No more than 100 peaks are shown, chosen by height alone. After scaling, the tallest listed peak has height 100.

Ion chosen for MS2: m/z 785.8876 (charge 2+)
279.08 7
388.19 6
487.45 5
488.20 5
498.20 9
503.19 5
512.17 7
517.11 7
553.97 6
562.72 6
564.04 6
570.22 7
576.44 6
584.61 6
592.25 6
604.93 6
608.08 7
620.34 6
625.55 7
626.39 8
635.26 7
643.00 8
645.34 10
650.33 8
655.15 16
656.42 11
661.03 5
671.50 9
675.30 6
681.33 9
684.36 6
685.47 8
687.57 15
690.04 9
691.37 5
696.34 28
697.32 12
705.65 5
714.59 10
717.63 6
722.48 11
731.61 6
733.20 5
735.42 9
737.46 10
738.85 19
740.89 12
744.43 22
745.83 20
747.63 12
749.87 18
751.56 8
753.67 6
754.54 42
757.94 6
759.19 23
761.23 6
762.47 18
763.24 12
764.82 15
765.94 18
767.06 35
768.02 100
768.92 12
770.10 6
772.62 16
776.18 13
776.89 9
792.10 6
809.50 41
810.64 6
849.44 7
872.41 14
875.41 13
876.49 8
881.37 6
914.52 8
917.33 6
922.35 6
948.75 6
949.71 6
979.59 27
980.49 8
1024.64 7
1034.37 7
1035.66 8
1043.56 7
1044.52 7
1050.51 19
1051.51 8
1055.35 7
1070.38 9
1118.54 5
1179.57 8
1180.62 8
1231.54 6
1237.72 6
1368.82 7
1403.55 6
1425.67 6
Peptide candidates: {"DM[Dioxidation]LEAGILDTYLGK": "85%"}
Modified residues: dioxidation on M2; Elemental formula: C68H111N15O25S; Theoretical neutral mass: 1569.7596 Da; Explained intensity: 22%; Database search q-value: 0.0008; Protein match: T-complex protein 1 subunit theta (CCT8, P50990); Position in protein: 491-504; Protein's organism: Homo sapiens
Explained peaks: 696.34 is y6, 809.50 is y7, 979.59 is y9, 1050.51 is y10, 1179.57 is y11, 279.08 is b2, 592.25 is b5, 762.47 is b7, 875.41 is b8, 503.19 is b4-H2O, 744.43 is b7-H2O, 776.89 is p-H2O^2+, 697.32 is y6 iso1, 810.64 is y7 iso1, 876.49 is b8 iso1, 980.49 is y9 iso1, 1051.51 is y10 iso1

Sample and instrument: The sample: organism: Homo sapiens; material: carotid artery tissue extracellular vesicles. Digested with trypsin. Instrument: Orbitrap Fusion Lumos; fragmentation: CID. Low-resolution MS/MS; allow 0.5 m/z on fragment masses.